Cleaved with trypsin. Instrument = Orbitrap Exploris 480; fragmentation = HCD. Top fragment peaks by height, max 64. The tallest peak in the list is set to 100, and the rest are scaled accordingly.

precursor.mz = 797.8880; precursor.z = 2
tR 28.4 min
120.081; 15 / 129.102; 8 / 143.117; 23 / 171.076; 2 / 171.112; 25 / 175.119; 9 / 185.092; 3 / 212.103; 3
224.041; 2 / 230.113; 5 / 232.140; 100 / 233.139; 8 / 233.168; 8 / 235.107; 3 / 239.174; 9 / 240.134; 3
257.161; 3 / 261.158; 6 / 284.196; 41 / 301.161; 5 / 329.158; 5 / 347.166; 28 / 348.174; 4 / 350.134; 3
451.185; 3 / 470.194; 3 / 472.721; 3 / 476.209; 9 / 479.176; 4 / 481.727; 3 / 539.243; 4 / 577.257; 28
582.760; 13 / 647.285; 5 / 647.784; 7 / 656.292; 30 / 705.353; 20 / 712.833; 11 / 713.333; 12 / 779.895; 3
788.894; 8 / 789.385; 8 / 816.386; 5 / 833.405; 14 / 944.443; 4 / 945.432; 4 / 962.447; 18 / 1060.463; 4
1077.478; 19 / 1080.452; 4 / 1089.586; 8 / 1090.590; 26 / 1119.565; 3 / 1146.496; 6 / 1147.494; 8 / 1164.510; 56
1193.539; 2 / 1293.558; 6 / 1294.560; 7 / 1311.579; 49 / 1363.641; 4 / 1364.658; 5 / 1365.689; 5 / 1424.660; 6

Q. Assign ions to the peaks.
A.
175.119 → y1 +R
232.140 → y2 +G
347.166 → y3 +N[+0.9840]
476.209 → y4 +E
577.257 → y5 +T
705.353 → y6 +K
833.405 → y7 +Q
962.447 → y8 +E
481.727 → y8^2
1077.478 → y9 +D
539.243 → y9^2
1164.510 → y10 +S
582.760 → y10^2
1311.579 → y11 +F
656.292 → y11^2
1424.660 → y12 +I
712.833 → y12^2
171.112 → b2 +GL
284.196 → b3 +I
1119.565 → b10
1363.641 → b12 +EN[+0.9840]
329.158 → y3-H2O
816.386 → y7-NH3
944.443 → y8-H2O
945.432 → y8-NH3
472.721 → y8-H2O^2
1146.496 → y10-H2O
1147.494 → y10-NH3
1293.558 → y11-H2O
1294.560 → y11-NH3
647.285 → y11-H2O^2
647.784 → y11-NH3^2
143.117 → a2
235.107 → int FS
257.161 → int QK
261.158 → int IF
350.134 → int FSD
479.176 → int FSDE
120.081 → imm. F
713.333 → y12^2 isotope

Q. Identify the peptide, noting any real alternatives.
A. GLIFSDEQKTEN[+0.9840]GR
Confidence: 99%

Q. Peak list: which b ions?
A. b2, b3, b10 and b12.

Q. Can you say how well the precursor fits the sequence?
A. The deviation from the calculated m/z of 797.8890 is -1.3 ppm.

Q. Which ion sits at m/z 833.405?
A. That's y7 at m/z 833.405, in other words the last 7 residues (QKTENGR), charge 1+.